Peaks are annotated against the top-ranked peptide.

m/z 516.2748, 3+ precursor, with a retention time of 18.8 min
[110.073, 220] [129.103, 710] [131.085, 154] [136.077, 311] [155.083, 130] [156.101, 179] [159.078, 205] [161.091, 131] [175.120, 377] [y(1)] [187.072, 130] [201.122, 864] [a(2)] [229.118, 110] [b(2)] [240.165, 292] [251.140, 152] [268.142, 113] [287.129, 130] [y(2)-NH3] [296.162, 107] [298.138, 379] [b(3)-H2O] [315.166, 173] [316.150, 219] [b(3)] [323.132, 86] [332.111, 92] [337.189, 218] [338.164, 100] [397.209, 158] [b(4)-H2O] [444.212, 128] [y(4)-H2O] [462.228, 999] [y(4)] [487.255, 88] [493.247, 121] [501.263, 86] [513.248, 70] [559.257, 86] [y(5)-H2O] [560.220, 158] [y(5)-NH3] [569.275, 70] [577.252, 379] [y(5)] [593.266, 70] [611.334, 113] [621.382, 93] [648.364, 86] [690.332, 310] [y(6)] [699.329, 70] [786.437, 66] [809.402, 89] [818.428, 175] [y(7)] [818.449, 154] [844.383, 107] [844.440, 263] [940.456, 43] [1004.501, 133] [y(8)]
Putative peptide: DISVKWKIDGTER (99%)
Chemical formula: C68H111N19O22
Share of listed intensity explained: 47%
Cleavages seen: 8 of 12
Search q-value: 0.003
Stretches of unproven order: D1-I2, V4-K5, G10-E12

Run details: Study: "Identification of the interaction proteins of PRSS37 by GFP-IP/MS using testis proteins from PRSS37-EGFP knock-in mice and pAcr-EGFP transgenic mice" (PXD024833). The sample comes from Mus musculus. Digestion was done with trypsin. The mass spectrometer was TripleTOF 5600.